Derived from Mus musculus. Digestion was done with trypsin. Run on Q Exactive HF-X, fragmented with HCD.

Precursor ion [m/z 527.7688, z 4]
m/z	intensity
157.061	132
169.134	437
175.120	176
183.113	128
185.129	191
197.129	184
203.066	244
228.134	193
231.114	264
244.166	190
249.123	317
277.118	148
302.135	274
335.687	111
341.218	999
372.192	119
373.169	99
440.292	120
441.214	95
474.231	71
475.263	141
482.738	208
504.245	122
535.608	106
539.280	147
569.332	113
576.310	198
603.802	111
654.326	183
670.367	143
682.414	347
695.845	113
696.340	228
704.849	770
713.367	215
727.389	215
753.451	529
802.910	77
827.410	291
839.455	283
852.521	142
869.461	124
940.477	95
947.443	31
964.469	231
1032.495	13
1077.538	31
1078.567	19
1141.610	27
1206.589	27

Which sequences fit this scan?
* EFLNPVTTEIHNHTTAQR (prob. 99%)

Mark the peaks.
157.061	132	?
169.134	437	PV-CO internal
175.120	176	y1
183.113	128	?
185.129	191	?
197.129	184	PV internal
203.066	244	?
228.134	193	LN internal
231.114	264	?
244.166	190	?
249.123	317	a2
277.118	148	b2
302.135	274	?
335.687	111	?
341.218	999	?
372.192	119	b3-H2O
373.169	99	?
440.292	120	?
441.214	95	?
474.231	71	?
475.263	141	y4
482.738	208	y8++
504.245	122	b4
535.608	106	y14+++
539.280	147	y9++
569.332	113	?
576.310	198	y5
603.802	111	y10++
654.326	183	y11++
670.367	143	?
682.414	347	?
695.845	113	y12-H2O++
696.340	228	y6-NH3
704.849	770	y12++
713.367	215	y6
727.389	215	?
753.451	529	?
802.910	77	y14++
827.410	291	y7
839.455	283	?
852.521	142	?
869.461	124	?
940.477	95	?
947.443	31	y8-NH3
964.469	231	y8
1032.495	13	?
1077.538	31	?
1078.567	19	?
1141.610	27	?
1206.589	27	y10
Further peaks fit a co-eluting peptide: SDVALEVPPK/2 at m/z 527.79, with 203.07 -> b2 | 244.17 -> y2 | 302.14 -> b3 | 341.22 -> y3 | 373.17 -> b4 | 569.33 -> y5 | 682.41 -> y6 | 753.45 -> y7 | 852.52 -> y8